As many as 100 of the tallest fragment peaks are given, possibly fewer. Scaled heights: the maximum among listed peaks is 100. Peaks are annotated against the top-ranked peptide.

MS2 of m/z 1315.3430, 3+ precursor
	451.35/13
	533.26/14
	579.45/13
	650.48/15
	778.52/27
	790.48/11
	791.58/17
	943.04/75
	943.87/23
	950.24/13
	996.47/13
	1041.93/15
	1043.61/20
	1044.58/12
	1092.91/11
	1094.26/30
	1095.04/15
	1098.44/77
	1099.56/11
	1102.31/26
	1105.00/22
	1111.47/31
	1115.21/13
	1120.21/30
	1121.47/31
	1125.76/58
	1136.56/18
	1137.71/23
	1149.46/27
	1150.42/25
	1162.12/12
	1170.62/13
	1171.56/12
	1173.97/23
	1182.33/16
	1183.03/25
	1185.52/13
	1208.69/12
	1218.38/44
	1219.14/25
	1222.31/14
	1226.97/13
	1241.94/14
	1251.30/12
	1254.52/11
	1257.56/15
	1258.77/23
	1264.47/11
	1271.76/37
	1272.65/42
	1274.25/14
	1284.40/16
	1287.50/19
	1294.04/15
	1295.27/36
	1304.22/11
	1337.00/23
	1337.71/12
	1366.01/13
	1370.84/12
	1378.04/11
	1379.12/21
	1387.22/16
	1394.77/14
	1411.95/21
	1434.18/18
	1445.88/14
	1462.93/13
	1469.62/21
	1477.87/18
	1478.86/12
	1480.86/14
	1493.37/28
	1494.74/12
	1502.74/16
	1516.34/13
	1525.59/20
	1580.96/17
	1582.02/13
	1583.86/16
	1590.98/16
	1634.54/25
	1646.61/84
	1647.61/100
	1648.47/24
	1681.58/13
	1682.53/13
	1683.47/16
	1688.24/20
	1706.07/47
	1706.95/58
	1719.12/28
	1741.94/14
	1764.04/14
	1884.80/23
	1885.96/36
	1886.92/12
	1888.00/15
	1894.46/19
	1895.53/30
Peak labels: 451.35 [y1+] | 579.45 [y3+] | 650.48 [y4+] | 778.52 [y6+] | 1170.62 [y9+] | 1271.76 [y10+] | 1370.84 [y11+] | 1580.96 [y13+] | 1462.93 [y25++] | 1634.54 [y28++] | 1706.07 [y30++] | 1764.04 [y31++] | 533.26 [b2+] | 790.48 [b5+] | 1121.47 [b8+] | 1706.95 [b13+] | 1583.86 [b26++] | 1647.61 [b28++] | 1683.47 [b29++] | 1719.12 [b30++] | 1222.31 [b20-H2O++] | 1493.37 [b25-H2O++] | 1171.56 [y9+ isotope] | 1582.02 [y13+ isotope]
First choice: (tmtpro)-LDGSLETTN(deam)EILDSASHDC(cam)PLVTQTYGAAAGK(tmtpro) - speculative; or (tmtpro)-LDGSLETTNEILDSASHDC(cam)PLVTQ(deam)TYGAAAGK(tmtpro) - speculative; or (tmtpro)-LDGSLETTNEILDSASHDC(cam)PLVTQTYGAAAGK(tmtpro) via the M+1 peak - speculative

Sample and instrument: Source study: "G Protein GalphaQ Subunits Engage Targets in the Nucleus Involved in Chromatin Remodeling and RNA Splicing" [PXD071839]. The origin of the sample is Homo sapiens. Proximity labeling screen to identify signaling partners of the G protein alpha subunit Galphaq in HEK293A cells using TurboID fused to wild-type or constitutively active (Q209L) Galphaq, with a plasma membrane-targeted TurboID-CaaX as a non-specific control, each in triplicate. Biotinylated proteins were captured by streptavidin and quantified by TMT10plex multiplexed LC-MS/MS. Proteins were proteolysed with trypsin. Precursors were fragmented using CID; instrument: Orbitrap Fusion. MS2 resolution: low (0.5 m/z tolerance).